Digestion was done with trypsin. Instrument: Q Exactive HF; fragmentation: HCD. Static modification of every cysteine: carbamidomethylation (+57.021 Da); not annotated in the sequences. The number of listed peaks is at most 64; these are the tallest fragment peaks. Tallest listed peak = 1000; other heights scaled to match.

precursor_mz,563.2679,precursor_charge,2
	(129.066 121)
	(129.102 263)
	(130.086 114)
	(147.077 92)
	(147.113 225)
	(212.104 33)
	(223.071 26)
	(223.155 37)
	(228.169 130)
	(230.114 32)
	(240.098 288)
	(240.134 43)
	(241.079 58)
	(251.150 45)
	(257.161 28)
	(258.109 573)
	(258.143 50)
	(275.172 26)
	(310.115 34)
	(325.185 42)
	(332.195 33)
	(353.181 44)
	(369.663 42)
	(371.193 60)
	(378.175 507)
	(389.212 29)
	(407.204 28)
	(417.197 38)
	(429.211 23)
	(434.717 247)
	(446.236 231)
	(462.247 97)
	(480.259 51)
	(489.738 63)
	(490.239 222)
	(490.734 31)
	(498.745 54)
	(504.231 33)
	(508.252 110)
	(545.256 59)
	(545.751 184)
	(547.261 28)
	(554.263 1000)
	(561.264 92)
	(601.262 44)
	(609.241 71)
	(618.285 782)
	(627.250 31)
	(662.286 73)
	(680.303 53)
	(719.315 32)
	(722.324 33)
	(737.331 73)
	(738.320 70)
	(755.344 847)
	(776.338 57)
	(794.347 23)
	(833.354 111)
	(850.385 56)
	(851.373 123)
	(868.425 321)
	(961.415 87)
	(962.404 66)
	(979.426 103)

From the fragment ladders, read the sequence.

The precursor at m/z 563.2679, charge 2+, has a neutral mass of 1124.521 Da.

y ladder (C-terminus first), start = water + proton (19.018):
y1 147.113: +128.095 = K
y2 275.172: +128.059 = Q
y3 332.195: +57.023 = G
y4 389.212: +57.017 = G
y5 446.236: +57.024 = G
y6 561.264: +115.028 = D
y7 618.285: +57.021 = G
y8 755.344: +137.059 = H
y9 868.425: +113.081 = L/I
Mass difference, last y ion to MH+: 257.10 = a gap that may be A + W, or E + Q (this step gives no order)

Beginning at a proton (1.007), read the b ions from the N-terminus:
b2 258.109: +257.102 = a gap that may be A + W, or C(+57.02) + P, or E + Q (this step gives no order)
b3 371.193: +113.084 = L/I
b4 508.252: +137.059 = H
b6 680.303: +172.051 = a gap that may be D + G (this step gives no order)
b7 737.331: +57.028 = G
b8 794.347: +57.016 = G
b9 851.373: +57.026 = G
b10 979.426: +128.053 = Q
From the end of the b ladder to the whole peptide (MH+, less water): 128.09 = K

These steps get as far as [gap 257.102]LHGDGGGQK, leaving the gaps open. I and L are not distinguished.

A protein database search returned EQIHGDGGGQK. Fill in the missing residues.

EQ accounts for the 257.102 gap (calc. 257.101).
Total: 1124.521 Da calculated, 1124.521 Da from the precursor.

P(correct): 99%
Identified fragments: {"129.102": "y1-H2O+", "130.086": "y1-NH3+", "147.113": "y1+", "223.155": "int IH-CO", "230.114": "a2+", "240.098": "b2-H2O+", "241.079": "b2-NH3+", "251.150": "int IH", "257.161": "y2-H2O+", "258.109": "b2+", "258.143": "y2-NH3+", "275.172": "y2+", "310.115": "int HGD", "332.195": "y3+", "353.181": "b3-H2O+", "369.663": "y8-NH3++", "371.193": "b3+", "378.175": "y8++", "389.212": "y4+", "429.211": "y5-NH3+", "434.717": "y9++", "446.236": "y5+", "480.259": "a4+", "489.738": "y10-H2O++", "490.239": "b4-H2O+", "498.745": "y10++", "508.252": "b4+", "547.261": "b5-H2O+", "554.263": "parent-H2O++", "561.264": "y6+", "601.262": "y7-NH3+", "618.285": "y7+", "662.286": "b6-H2O+", "680.303": "b6+", "719.315": "b7-H2O+", "737.331": "b7+", "738.320": "y8-NH3+", "755.344": "y8+", "776.338": "b8-H2O+", "794.347": "b8+", "833.354": "b9-H2O+", "851.373": "b9+", "868.425": "y9+", "961.415": "b10-H2O+", "962.404": "b10-NH3+", "979.426": "b10+"}